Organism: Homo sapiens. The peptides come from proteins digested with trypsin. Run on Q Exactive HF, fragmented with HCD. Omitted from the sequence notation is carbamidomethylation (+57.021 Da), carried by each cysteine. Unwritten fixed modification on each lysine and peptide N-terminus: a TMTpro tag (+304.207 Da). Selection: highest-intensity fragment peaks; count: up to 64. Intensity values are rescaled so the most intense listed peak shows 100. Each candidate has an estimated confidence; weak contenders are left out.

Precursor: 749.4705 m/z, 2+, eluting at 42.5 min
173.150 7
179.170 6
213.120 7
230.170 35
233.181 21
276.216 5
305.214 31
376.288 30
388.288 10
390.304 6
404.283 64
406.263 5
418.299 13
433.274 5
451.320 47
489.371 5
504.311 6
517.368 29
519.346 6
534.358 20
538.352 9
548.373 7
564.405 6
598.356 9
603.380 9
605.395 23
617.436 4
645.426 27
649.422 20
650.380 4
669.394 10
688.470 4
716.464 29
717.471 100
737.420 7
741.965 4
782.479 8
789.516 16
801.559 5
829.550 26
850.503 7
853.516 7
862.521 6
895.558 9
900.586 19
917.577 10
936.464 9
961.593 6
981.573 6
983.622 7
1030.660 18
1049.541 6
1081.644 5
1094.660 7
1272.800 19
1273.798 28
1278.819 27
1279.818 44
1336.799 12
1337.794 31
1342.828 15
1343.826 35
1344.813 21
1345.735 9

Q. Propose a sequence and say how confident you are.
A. VIQALAM[Oxidation]K - confident, 99%

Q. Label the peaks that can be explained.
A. {"305.21": "intact tag", "376.29": "a1", "404.28": "b1", "451.32": "y1", "489.37": "a2", "517.37": "b2", "534.36": "y2-CH4SO", "598.36": "y2", "605.40": "y3-CH4SO", "617.44": "a3", "645.43": "b3", "669.39": "y3", "688.47": "a4", "716.46": "b4", "717.47": "prec-CH4SO 2+", "782.48": "y4", "789.52": "y5-CH4SO", "801.56": "a5", "829.55": "b5", "853.52": "y5", "900.59": "b6", "917.58": "y6-CH4SO", "981.57": "y6", "983.62": "b7-CH4SO", "1030.66": "y7-CH4SO", "1094.66": "y7"}

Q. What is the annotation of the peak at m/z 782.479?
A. Assignment for m/z 782.479: y4, i.e. the last 4 residues (LAMK), charge 1+.

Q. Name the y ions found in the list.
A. y1, y2, y3, y4, y5, y6 and y7.

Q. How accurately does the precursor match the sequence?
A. m/z (calc) = 749.4696; error = +1.3 ppm.